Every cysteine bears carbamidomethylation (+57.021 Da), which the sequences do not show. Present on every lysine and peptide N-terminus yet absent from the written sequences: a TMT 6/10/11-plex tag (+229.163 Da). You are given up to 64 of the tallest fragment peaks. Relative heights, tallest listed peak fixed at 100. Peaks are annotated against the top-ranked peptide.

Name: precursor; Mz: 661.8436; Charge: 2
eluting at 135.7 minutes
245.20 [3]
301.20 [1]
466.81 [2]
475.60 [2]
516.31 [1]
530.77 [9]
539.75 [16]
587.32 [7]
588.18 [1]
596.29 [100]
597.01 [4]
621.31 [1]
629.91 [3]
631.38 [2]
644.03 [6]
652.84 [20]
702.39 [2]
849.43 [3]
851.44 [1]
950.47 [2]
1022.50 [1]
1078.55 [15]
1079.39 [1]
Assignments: 245.20 y2; 301.20 b1; 516.31 b4; 652.84 parent-H2O++; 702.39 b6; 849.43 b7; 950.47 b8; 1022.50 y10; 1078.55 b9; 1079.39 b9 M+1
Candidate: AGGTGEM[Oxidation]TQLL - very strong
PTMs: oxidation on M7
Share of listed intensity explained: 25%
Backbone bonds with an ion: 6 of 10
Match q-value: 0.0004
From protein: Fructose-1,6-bisphosphatase 1 (Fbp1, P19112)
Location: 25-35
Organism: Rattus norvegicus
Peptide ends: one end was not made by the enzyme
Residues whose order the peaks leave open: G2-T4, G5-E6

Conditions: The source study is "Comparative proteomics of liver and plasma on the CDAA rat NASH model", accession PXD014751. Material from Rattus norvegicus was analysed. Sample details: strain: Han Wistar (RjHan:WI); time: 12 weeks on diet; diet: CDAA and CSAA animals mixed in one TMT plex. The proteins underwent trypsin digestion. Mass spectrometer Orbitrap Fusion Lumos, fragmentation CID. Expect fragment mass errors of up to 0.5 m/z.